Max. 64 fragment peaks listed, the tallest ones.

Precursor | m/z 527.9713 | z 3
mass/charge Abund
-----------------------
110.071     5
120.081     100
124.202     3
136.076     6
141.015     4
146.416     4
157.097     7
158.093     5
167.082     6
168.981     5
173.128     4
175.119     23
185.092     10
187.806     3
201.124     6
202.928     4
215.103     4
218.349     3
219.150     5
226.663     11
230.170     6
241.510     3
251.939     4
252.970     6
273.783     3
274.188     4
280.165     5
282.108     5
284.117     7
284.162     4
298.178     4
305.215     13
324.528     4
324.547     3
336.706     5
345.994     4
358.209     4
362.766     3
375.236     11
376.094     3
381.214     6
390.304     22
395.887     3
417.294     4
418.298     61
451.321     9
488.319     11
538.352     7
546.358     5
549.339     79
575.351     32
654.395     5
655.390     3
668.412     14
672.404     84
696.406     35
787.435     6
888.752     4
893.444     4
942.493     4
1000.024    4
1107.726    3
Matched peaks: 120.08 [Imm-F] | 157.10 [int(PS-CO)] | 158.09 [y(1)-NH3] | 167.08 [int(PS-H2O)] | 173.13 [int(SL-CO)] | 175.12 [y(1)] | 185.09 [int(PS)] | 201.12 [int(SL)] | 215.10 [int(VD)] | 274.19 [y(2)] | 280.17 [int(PSL-H2O)] | 298.18 [int(PSL)] | 305.22 [intact tag] | 336.71 [y(6)++] | 358.21 [y(3)-NH3] | 375.24 [y(3)] | 390.30 [a(1)] | 418.30 [b(1)] | 488.32 [y(4)] | 549.34 [b(2)] | 575.35 [y(5)] | 654.40 [y(6)-H2O] | 668.41 [a(3)] | 672.40 [y(6)] | 696.41 [b(3)] | 787.44 [y(7)]
Call: [TMTpro]-IMFVDPSLTVR - 99%
Molecular formula: C66[13C]7H121N15[15N]2O19S; Precursor error: -0.0 ppm; Share of listed intensity explained: 77%; Neutral mass: 1580.892 Da; Order not fixed by the main ion series: none

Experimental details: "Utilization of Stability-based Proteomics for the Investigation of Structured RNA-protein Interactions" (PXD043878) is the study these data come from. Species: Homo sapiens. LNCaP nuclear lysates treated with RNA ligands; SPROX, TPP or triple helix pulldown; iFASP digestion, TMT 16-plex labelling, offline C18 cleanup; LC-MS/MS on Orbitrap Exploris 480. Experimental condition: strain: LNCaP; material: nuclear lysate. Proteins were proteolysed with trypsin. Instrument: Orbitrap Exploris 480 (fragmentation by HCD).